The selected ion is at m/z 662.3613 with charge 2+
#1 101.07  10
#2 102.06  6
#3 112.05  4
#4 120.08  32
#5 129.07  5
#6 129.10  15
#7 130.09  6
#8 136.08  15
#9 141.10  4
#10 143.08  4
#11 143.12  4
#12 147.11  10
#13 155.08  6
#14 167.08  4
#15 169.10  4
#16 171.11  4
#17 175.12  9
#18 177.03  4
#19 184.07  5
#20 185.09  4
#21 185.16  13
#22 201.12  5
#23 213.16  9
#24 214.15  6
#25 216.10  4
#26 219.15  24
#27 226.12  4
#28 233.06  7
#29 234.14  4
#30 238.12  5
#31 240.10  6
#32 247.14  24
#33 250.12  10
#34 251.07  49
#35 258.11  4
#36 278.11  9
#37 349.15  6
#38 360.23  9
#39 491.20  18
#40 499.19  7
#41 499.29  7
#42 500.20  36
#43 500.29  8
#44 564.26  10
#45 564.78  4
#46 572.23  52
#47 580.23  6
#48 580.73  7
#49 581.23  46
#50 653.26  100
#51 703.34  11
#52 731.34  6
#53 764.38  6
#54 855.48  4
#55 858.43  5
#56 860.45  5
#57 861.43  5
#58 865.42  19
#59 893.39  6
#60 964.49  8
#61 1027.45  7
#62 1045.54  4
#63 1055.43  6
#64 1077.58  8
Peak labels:
ion	m/z
y1	147.11
y2	234.14
y6	564.26
y8	764.38
y10	964.49
y11	1077.58
b2	247.14
b3	360.23
y1-H2O	129.10
y1-NH3	130.09
a2	219.15
internal-GTG	216.10
immonium F	120.08
Top hit: FVLVTSIGTGDSK, confident, 99%
PTMs: none; Molecular formula: C59H98N14O20; Theoretical neutral mass: 1322.7082 Da; Precursor error: -0.1 ppm; From protein: NAD(P)-binding domain-containing protein (D9Q98_002574, A0A9D4YZE6); Protein positions: 139-151; Organism: Chlorella vulgaris

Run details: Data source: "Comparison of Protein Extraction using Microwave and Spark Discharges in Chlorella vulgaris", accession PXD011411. Biological source: Chlorella vulgaris. Sample details: material: whole cells; treatment: spark discharge; extract: pellet; time: directly processed. Proteolysis was carried out with trypsin. Setup: Q Exactive, HCD.